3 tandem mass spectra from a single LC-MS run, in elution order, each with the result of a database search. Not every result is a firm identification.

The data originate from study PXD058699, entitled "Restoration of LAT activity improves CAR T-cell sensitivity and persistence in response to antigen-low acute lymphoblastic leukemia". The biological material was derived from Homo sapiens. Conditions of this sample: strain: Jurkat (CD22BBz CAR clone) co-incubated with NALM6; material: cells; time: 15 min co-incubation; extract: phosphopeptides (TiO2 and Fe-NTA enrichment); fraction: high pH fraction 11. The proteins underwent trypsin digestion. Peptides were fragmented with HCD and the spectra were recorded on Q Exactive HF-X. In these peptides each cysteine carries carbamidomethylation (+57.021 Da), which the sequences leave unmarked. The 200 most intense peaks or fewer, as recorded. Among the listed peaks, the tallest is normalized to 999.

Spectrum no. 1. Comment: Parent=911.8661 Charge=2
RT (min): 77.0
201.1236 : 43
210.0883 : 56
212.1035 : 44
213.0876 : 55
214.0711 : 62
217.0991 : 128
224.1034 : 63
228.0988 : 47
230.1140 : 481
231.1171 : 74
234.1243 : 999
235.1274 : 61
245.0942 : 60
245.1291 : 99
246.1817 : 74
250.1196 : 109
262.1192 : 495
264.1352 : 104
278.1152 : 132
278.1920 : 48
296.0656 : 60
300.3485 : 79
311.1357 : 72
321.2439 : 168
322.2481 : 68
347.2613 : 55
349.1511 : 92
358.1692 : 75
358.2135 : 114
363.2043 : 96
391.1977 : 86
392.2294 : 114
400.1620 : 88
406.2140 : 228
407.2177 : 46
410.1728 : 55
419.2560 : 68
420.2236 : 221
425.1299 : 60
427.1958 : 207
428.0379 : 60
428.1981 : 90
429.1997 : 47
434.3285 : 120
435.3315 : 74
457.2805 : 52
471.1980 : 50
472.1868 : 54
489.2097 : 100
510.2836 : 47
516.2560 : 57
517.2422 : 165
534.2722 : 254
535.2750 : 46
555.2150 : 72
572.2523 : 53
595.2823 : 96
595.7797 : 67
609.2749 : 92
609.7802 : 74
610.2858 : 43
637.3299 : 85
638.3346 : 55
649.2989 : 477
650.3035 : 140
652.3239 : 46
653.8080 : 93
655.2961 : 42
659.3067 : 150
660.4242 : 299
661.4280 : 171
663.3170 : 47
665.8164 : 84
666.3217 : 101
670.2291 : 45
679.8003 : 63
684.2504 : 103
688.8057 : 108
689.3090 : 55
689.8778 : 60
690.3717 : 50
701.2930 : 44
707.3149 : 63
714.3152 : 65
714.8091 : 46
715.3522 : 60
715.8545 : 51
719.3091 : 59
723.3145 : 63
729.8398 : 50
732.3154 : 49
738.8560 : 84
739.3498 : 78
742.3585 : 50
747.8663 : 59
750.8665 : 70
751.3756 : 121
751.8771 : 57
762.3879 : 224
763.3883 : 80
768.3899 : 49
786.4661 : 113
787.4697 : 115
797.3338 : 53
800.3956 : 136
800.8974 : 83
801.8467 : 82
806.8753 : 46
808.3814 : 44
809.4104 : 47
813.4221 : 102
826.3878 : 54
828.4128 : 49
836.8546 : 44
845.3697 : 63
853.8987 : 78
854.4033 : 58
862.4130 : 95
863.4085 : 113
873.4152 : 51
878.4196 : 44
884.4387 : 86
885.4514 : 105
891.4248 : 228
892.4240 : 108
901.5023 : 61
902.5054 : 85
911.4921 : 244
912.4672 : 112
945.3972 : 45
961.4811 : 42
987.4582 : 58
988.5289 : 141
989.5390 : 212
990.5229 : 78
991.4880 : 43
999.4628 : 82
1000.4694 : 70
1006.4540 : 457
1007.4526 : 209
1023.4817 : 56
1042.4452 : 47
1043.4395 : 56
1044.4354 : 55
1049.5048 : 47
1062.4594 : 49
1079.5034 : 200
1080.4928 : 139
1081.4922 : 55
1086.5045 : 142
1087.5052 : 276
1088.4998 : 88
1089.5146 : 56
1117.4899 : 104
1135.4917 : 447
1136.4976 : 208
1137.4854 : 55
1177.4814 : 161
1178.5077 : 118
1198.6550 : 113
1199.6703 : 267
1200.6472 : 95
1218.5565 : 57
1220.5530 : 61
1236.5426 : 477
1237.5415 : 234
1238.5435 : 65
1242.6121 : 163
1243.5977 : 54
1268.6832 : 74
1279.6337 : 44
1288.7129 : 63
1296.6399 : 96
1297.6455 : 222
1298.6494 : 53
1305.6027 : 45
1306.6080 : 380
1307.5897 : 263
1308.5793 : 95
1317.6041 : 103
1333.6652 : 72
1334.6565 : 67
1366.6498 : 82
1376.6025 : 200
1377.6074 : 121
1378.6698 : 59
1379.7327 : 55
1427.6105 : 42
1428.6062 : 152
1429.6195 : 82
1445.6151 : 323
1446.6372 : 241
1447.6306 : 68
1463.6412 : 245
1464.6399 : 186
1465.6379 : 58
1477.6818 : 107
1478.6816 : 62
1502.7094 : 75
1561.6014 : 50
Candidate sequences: {"NFSS[Phospho]ATEDEIDQCVK": "firm"}
Identified fragments:
246.18,y2
406.21,y3
534.27,y4
649.30,y5
762.39,y6
891.42,y7
1006.45,y8
1135.49,y9
1236.54,y10
1307.59,y11
1561.60,y13
262.12,b2
349.15,b3
517.24,y4-NH3
873.42,y7-H2O
1117.49,y9-H2O
1376.60,y12-H3PO4
688.81,y12-H3PO4++
1463.64,y13-H3PO4
732.32,y13-H3PO4++
245.09,b2-NH3
489.21,b5-H3PO4
670.23,b6-H2O
234.12,a2
235.13,a2 M+1
407.22,y3 M+1
535.28,y4 M+1
650.30,y5 M+1
689.31,y12-H3PO4++ M+1
763.39,y6 M+1
892.42,y7 M+1
1007.45,y8 M+1
1136.50,y9 M+1
1237.54,y10 M+1
1238.54,y10 M+2
1377.61,y12-H3PO4 M+1
1464.64,y13-H3PO4 M+1
1465.64,y13-H3PO4 M+2

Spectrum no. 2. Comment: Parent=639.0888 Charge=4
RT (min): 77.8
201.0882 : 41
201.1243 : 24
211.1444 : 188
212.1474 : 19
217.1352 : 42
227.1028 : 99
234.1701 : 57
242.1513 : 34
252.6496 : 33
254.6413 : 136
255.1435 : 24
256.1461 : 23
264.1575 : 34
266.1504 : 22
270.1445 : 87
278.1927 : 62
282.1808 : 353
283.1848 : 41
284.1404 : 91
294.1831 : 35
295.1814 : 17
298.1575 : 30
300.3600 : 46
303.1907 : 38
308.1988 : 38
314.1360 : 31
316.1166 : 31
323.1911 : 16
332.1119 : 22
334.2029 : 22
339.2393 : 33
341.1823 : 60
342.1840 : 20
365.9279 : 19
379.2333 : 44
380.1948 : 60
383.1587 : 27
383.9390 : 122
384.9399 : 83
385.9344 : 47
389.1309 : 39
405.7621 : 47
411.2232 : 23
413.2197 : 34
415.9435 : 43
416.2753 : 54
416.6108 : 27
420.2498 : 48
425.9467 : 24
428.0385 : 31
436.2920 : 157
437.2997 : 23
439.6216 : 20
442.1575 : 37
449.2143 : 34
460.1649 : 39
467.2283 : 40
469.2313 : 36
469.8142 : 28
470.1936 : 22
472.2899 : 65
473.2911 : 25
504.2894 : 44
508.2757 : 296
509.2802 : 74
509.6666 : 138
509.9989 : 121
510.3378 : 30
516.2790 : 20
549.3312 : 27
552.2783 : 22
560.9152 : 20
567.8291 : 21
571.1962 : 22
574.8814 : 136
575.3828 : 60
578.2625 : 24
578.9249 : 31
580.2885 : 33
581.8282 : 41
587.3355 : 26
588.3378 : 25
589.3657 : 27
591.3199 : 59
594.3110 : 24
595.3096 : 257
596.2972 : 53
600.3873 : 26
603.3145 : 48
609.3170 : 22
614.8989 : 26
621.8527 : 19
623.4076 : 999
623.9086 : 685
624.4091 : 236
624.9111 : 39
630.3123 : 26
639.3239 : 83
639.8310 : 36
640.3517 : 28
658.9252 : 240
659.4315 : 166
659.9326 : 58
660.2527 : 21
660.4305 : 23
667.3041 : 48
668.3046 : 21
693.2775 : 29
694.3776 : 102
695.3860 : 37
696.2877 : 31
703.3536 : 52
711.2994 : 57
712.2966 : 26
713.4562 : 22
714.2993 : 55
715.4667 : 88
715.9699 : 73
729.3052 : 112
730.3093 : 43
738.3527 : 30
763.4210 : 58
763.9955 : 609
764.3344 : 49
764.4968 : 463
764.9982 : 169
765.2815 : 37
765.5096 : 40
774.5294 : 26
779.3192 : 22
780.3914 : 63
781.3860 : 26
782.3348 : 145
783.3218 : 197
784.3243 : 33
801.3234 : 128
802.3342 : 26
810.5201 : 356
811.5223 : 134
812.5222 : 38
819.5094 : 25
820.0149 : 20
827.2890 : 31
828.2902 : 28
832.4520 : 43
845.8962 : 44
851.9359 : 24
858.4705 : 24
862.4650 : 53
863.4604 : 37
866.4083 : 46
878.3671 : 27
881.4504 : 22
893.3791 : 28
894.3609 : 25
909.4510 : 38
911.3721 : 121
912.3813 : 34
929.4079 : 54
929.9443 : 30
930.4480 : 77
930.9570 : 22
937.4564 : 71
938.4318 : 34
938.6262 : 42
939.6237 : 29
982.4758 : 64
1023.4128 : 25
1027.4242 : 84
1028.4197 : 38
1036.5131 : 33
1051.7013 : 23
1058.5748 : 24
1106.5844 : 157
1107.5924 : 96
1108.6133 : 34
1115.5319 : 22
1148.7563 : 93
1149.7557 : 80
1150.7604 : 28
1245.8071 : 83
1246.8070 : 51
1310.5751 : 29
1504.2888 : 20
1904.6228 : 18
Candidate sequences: {"SS[Phospho]IAGSEDAEPLAPPIKPIKPVTR": "tentative", "S[Phospho]SIAGSEDAEPLAPPIKPIKPVTR": "tentative", "SSIAGS[Phospho]EDAEPLAPPIKPIKPVTR": "speculative"}
Identified fragments, taking the likeliest candidate:
472.29,y4
600.39,y5
810.52,y7
405.76,y7++
938.63,y8
469.81,y8++
1051.70,y9
1148.76,y10
574.88,y10++
1245.81,y11
623.41,y11++
415.94,y11+++
658.93,y12++
439.62,y12+++
715.47,y13++
764.00,y14++
509.67,y14+++
827.29,b8
614.90,y11-NH3++
819.51,y15-H2O++
270.14,b3-H3PO4
341.18,b4-H3PO4
729.31,b8-H3PO4
242.15,int IAG
266.15,int APP
282.18,int PLA
308.20,int PPI
316.12,int EDA
332.11,int SED
339.24,int PIK
379.23,int PLAP
389.13,int GSED
411.22,int AEPL
436.29,int PPIK
283.18,int PLA M+1
342.18,b4-H3PO4 M+1
416.28,y11+++ M+1
416.61,y11+++ M+2
437.30,int PPIK M+1
473.29,y4 M+1
510.00,y14+++ M+1
510.34,y14+++ M+2
575.38,y10++ M+1
623.91,y11++ M+1
624.41,y11++ M+2
624.91,y11++ M+3
659.43,y12++ M+1
659.93,y12++ M+2
660.43,y12++ M+3
715.97,y13++ M+1
730.31,b8-H3PO4 M+1
764.50,y14++ M+1
765.00,y14++ M+2
811.52,y7 M+1
812.52,y7 M+2
820.01,y15-H2O++ M+1
828.29,b8 M+1
939.62,y8 M+1
1149.76,y10 M+1
1150.76,y10 M+2
1246.81,y11 M+1

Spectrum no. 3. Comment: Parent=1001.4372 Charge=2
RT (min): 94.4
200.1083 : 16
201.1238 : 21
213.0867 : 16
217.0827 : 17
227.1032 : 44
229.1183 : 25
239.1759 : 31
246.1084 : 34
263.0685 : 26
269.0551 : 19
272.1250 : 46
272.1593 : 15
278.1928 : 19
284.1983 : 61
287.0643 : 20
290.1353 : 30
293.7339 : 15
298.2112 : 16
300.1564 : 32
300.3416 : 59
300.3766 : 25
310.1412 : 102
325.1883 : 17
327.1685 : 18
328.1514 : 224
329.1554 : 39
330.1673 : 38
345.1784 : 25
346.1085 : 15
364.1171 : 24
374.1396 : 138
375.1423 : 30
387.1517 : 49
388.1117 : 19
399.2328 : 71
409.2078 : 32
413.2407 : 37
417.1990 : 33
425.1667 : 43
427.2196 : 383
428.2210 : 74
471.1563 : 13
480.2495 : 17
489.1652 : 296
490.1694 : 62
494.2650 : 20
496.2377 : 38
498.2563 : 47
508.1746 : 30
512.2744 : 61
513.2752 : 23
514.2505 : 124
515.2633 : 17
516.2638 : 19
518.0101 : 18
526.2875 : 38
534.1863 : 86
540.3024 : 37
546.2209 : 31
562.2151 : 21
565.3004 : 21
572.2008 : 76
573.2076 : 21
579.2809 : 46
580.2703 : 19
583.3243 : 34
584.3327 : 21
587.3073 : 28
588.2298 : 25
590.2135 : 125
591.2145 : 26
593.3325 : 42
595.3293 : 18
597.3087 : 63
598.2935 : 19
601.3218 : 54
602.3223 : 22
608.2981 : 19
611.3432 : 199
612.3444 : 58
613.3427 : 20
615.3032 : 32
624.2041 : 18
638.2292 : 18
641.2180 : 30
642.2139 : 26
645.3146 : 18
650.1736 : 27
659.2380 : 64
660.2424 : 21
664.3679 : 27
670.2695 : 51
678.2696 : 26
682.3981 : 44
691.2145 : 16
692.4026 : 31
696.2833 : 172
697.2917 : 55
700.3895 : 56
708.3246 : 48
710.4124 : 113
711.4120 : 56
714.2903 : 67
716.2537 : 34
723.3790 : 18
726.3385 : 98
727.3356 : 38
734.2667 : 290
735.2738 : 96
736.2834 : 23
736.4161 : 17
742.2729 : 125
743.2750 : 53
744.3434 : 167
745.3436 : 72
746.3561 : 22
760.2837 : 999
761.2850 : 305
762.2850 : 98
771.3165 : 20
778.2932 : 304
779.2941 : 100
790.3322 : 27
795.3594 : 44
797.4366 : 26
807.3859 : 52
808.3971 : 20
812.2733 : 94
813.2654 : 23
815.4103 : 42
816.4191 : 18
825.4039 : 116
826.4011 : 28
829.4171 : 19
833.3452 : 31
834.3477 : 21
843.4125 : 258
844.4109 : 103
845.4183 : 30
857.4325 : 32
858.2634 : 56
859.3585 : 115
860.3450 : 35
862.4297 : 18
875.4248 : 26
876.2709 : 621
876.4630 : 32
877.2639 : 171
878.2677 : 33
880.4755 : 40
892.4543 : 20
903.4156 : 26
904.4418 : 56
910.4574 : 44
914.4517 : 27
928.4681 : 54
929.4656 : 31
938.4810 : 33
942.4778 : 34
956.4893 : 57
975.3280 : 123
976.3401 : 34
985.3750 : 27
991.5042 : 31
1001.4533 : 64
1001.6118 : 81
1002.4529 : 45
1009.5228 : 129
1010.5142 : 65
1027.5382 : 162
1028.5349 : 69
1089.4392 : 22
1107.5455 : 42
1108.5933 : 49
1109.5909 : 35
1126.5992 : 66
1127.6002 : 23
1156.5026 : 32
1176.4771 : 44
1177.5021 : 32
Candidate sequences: {"LAVPTEVSTEVPEM[Oxidation]DTS[Phospho]T": "tentative", "LAVPTEVSTEVPEM[Oxidation]DT[Phospho]ST": "speculative", "LAVPTEVSTEVPEM[Oxidation]DTST[Phospho]": "speculative"}
Identified fragments, taking the likeliest candidate:
287.06,y2
388.11,y3
650.17,y5
876.27,y7
975.33,y8
284.20,b3
611.34,b6
710.41,b7
797.44,b8
1027.54,b10
1126.60,b11
269.06,y2-H2O
290.14,y3-H3PO4
778.29,y7-H3PO4
812.27,y7-CH4SO
858.26,y7-H2O
593.33,b6-H2O
692.40,b7-H2O
880.48,b9-H2O
1009.52,b10-H2O
1108.59,b11-H2O
310.14,int PTE-H2O
328.15,int PTE
330.17,int TEV
346.11,int M[Oxidation]DT-H2O
364.12,int M[Oxidation]DT
374.14,int PEM[Oxidation]
417.20,int TEVS
427.22,int VPTE
489.17,int PEM[Oxidation]D
514.25,int PTEVS
590.21,int PEM[Oxidation]DT
615.30,int PTEVST
329.16,int PTE M+1
375.14,int PEM[Oxidation] M+1
428.22,int VPTE M+1
490.17,int PEM[Oxidation]D M+1
591.21,int PEM[Oxidation]DT M+1
612.34,b6 M+1
613.34,b6 M+2
711.41,b7 M+1
779.29,y7-H3PO4 M+1
976.34,y8 M+1
1028.53,b10 M+1
1109.59,b11-H2O M+1
1127.60,b11 M+1